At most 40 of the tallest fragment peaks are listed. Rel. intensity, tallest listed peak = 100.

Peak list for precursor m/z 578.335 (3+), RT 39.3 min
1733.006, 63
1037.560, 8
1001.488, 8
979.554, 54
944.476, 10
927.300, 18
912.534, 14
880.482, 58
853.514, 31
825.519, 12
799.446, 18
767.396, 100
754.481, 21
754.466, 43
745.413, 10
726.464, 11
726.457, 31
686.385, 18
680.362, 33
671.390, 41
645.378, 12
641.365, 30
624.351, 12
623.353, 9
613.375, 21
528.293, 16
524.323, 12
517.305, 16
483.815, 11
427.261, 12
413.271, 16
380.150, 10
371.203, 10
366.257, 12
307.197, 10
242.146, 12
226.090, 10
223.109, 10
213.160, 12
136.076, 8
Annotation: 517.305 -> y4 | 680.362 -> y5 | 767.396 -> y6 | 880.482 -> y7 | 979.554 -> y8 | 528.293 -> b4 | 641.365 -> b5 | 754.466 -> b6 | 853.514 -> b7 | 427.261 -> b7(2+) | 483.815 -> b8(2+) | 623.353 -> b5-H2O | 624.351 -> b5-NH3 | 726.464 -> a6 | 1733.006 -> parent | 213.160 -> int(LV) | 136.076 -> immonium Y
Possible peptides:
1) KRENILVLSYEQLK 99%
Modifications: none | Elemental formula: C78H133N21O23 | Matched intensity: 60% | Bond coverage: 7 of 13 | Measured neutral mass: 1731.983 Da | Order not fixed by the main ion series: K1-N4, E11-K14

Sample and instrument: Protein cleavage by trypsin.